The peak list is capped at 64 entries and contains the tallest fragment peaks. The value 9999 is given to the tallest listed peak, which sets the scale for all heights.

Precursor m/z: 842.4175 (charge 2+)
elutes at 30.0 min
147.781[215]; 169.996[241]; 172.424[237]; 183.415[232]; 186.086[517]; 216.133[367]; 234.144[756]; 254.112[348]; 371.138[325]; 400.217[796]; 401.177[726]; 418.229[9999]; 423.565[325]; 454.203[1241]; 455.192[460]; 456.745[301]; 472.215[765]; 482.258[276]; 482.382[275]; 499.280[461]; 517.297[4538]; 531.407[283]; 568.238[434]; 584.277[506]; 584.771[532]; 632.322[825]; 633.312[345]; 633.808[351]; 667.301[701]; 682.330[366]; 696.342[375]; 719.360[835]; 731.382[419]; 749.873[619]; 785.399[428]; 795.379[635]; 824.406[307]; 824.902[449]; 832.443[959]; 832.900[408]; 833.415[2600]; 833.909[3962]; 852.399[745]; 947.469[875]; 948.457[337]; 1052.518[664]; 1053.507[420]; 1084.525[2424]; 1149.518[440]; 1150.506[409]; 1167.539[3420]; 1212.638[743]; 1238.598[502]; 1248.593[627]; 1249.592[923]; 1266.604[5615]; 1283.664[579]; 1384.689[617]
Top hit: NANTAKHDTVDVPSSK
Estimated probability: 99%
Molecular formula: C69H114N22O27 | Monoisotopic mass: 1682.8224 Da | Precursor error: -1.1 ppm | Matched intensity: 86% | Cleavages seen: 14 of 15 | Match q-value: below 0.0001
Peak labels: [(418.229, "y4"), (1266.604, "b12"), (517.297, "y5"), (833.909, "p-NH3^2"), (1167.539, "b11"), (833.415, "p-H2O^2"), (1084.525, "y10"), (454.203, "b5-H2O"), (832.443, "y8"), (1249.592, "b12-NH3"), (947.469, "y9"), (719.360, "b7-H2O"), (632.322, "y6"), (400.217, "y4-H2O"), (472.215, "b5"), (234.144, "y2"), (852.399, "b8"), (1212.638, "y11"), (401.177, "b4"), (1052.518, "b10"), (1248.593, "b12-H2O"), (749.873, "y14^2"), (1384.689, "y13"), (1283.664, "y12"), (186.086, "b2"), (584.277, "b11^2"), (499.280, "y5-H2O"), (455.192, "b5-NH3"), (1149.518, "b11-H2O"), (785.399, "y15^2"), (731.382, "y7"), (1150.506, "b11-NH3"), (216.133, "y2-H2O"), (682.330, "b13^2"), (633.808, "b12^2"), (824.406, "a8")]

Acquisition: Sample details: material: cell lysate; treatment: vehicle (DMSO); time: 4 h. Proteins were subjected to digestion with trypsin. Recorded on Orbitrap Fusion.